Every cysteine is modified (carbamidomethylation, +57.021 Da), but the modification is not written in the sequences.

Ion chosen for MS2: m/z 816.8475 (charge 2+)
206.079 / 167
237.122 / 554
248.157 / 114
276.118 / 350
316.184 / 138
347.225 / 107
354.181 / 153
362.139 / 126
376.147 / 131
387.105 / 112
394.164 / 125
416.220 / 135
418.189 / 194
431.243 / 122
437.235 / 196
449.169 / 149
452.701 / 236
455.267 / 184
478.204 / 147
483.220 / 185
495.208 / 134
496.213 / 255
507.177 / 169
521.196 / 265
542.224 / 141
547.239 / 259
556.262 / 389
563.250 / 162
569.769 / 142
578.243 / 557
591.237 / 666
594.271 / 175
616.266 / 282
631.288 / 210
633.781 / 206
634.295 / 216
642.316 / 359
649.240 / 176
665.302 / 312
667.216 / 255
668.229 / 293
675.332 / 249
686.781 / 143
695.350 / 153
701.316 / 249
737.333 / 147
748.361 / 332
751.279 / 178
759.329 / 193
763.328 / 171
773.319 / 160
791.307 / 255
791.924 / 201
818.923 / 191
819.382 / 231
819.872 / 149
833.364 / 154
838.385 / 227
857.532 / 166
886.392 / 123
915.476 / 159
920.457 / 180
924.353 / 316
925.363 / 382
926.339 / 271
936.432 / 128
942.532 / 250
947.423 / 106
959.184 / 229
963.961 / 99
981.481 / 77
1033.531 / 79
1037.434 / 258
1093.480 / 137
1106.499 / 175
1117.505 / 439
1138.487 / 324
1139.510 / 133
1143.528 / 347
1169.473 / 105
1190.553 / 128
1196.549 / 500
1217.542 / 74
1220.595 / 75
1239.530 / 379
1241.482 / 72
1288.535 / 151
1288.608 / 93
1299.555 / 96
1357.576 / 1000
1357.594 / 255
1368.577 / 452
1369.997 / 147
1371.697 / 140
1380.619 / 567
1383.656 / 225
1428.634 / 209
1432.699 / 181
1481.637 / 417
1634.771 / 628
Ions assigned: 276.118 = y3, 667.216 = y6, 924.353 = y8, 1037.434 = y9, 1138.487 = y10, 1239.530 = y11, 1368.577 = y12, 394.164 = b3, 495.208 = b4, 838.385 = b7, 1357.576 = b11, 376.147 = b3-H2O, 578.243 = b5-H2O, 1481.637 = b13-H2O, 237.122 = a2, 316.184 = internal TTL
Best match: TYETTLEKCCAAAD
Conf.: secure, 99%
Modifications: only the fixed ones
Theoretical neutral mass: 1631.6807 Da
Mass error: -0.2 ppm
Matched intensity: 25%
Backbone bonds with an ion: 8 of 13
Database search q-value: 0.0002
Protein match: Albumin (ALB, P02768)
Location: 376-389
Species: Homo sapiens
Neutral mass: 1631.680 Da
Cleavage: one end was not made by the enzyme
Residues whose order the peaks leave open: T1-Y2, C9-A11, A12-D14

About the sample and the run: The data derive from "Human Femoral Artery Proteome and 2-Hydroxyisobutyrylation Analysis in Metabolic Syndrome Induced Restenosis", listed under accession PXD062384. Species of origin: Homo sapiens. Cleavage enzyme: trypsin. Mass spectrometer: timsTOF Pro. Peaks come from MaxQuant's processed lists, in which most multiply charged fragments are given as 1+.